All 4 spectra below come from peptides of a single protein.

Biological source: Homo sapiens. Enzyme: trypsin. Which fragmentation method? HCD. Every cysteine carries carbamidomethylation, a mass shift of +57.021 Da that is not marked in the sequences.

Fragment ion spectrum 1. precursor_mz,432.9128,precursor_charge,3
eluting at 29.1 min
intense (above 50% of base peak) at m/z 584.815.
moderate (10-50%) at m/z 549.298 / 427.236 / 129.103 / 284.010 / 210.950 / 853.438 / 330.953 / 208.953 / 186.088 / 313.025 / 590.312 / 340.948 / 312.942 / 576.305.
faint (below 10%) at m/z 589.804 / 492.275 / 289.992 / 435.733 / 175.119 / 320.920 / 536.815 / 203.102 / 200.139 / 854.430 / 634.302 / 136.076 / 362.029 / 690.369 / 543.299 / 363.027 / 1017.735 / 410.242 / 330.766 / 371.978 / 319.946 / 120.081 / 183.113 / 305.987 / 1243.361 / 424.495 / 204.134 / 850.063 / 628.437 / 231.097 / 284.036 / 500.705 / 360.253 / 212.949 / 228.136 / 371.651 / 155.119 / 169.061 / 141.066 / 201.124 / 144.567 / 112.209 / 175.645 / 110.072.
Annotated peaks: [(175.119, "y1 +R"), (435.733, "y6++"), (492.275, "y7++ +I"), (549.298, "y8++ +N"), (584.815, "y9++ +A"), (200.139, "b2 +KA"), (543.299, "y4-NH3"), (690.369, "y5-NH3"), (853.438, "y6-NH3"), (576.305, "y9-NH3++"), (183.113, "b2-NH3"), (410.242, "b4-NH3"), (427.236, "precursor-NH3+++"), (186.088, "int(AN)"), (228.136, "int(NI)"), (120.081, "immonium F"), (136.076, "immonium Y")]
Likeliest peptide: KANIYFTQRR (prob. 99%)

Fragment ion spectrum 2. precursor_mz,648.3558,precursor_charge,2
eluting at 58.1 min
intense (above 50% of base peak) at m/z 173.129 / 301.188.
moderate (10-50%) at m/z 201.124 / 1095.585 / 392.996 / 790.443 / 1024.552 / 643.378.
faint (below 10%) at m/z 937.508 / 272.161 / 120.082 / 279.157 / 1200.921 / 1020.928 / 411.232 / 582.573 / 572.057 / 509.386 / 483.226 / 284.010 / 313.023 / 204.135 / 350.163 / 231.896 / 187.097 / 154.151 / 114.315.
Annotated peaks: [(204.135, "y2 +GK"), (301.188, "y3 +P"), (643.378, "y6 +TLQ"), (790.443, "y7 +F"), (937.508, "y8 +F"), (1024.552, "y9 +S"), (1095.585, "y10 +A"), (201.124, "b2 +SI"), (272.161, "b3 +A"), (411.232, "y4-H2O"), (173.129, "a2"), (483.226, "int(SFFT)"), (120.082, "immonium F")]
Likeliest peptide: SIASFFTLQPGK (prob. 99%)

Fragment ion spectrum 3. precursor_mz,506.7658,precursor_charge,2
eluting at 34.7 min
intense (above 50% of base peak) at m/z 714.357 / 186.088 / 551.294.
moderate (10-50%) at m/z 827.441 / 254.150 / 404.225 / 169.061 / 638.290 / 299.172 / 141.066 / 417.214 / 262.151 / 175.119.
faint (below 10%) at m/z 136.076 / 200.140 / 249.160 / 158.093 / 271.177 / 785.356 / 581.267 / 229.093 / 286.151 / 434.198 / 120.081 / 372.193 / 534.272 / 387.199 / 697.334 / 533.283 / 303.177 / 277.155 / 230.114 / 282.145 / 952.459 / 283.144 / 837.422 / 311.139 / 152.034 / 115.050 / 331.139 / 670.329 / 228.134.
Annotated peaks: [(175.119, "y1 +R"), (303.177, "y2 +Q"), (404.225, "y3 +T"), (551.294, "y4 +F"), (714.357, "y5 +Y"), (827.441, "y6 +I"), (186.088, "b2 +AN"), (299.172, "b3 +I"), (286.151, "y2-NH3"), (387.199, "y3-NH3"), (533.283, "y4-H2O"), (534.272, "y4-NH3"), (697.334, "y5-NH3"), (169.061, "b2-NH3"), (282.145, "b3-NH3"), (158.093, "a2"), (271.177, "a3"), (200.140, "int(NI-CO)"), (228.134, "int(NI)"), (230.114, "int(TQ)"), (249.160, "int(IY-CO)"), (277.155, "int(IY)"), (283.144, "int(YF-CO)"), (311.139, "int(YF)"), (120.081, "immonium F"), (136.076, "immonium Y")]
Likeliest peptide: ANIYFTQR (prob. 99%)

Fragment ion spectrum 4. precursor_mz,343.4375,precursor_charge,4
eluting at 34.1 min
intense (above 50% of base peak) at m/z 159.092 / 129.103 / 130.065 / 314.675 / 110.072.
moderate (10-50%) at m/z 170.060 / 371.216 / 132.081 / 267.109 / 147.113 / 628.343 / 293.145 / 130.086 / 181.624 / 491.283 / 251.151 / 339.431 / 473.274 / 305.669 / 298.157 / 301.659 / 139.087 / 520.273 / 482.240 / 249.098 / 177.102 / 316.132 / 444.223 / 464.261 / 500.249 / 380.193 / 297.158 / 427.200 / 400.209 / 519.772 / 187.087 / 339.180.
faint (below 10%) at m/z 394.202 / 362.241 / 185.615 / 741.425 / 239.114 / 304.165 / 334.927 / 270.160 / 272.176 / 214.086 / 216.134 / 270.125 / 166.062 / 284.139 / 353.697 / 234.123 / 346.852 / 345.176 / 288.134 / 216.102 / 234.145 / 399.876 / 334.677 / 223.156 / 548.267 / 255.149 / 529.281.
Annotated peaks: [(147.113, "y1 +K"), (362.241, "y3 +SK"), (181.624, "y3++"), (491.283, "y4 +E"), (628.343, "y5 +H"), (314.675, "y5++"), (741.425, "y6 +L"), (371.216, "y6++"), (464.261, "y7++ +W"), (444.223, "b3 +KWE"), (129.103, "y1-H2O"), (130.086, "y1-NH3"), (473.274, "y4-H2O"), (305.669, "y5-H2O++"), (519.772, "y8-H2O++"), (298.157, "b2-NH3"), (427.200, "b3-NH3"), (339.180, "precursor-NH3++++"), (216.134, "int(SK)"), (223.156, "int(LH-CO)"), (239.114, "int(HE-CO)"), (249.098, "int(HE-H2O)"), (251.151, "int(LH)"), (267.109, "int(HE)"), (288.134, "int(WE-CO)"), (316.132, "int(WE)"), (345.176, "int(ESK)"), (380.193, "int(LHE)"), (482.240, "int(HESK)"), (110.072, "immonium H"), (159.092, "immonium W")]
Likeliest peptide: KWEWLHESKK (prob. 95%)

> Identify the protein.
Aurora kinase A- and ninein-interacting protein (AUNIP, Q9H7T9).

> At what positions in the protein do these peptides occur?
KANIYFTQRR (45-54), ANIYFTQR (46-53), SIASFFTLQPGK (64-75), KWEWLHESKK (197-206).

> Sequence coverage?
Out of 357 residues, 32; that is 9%.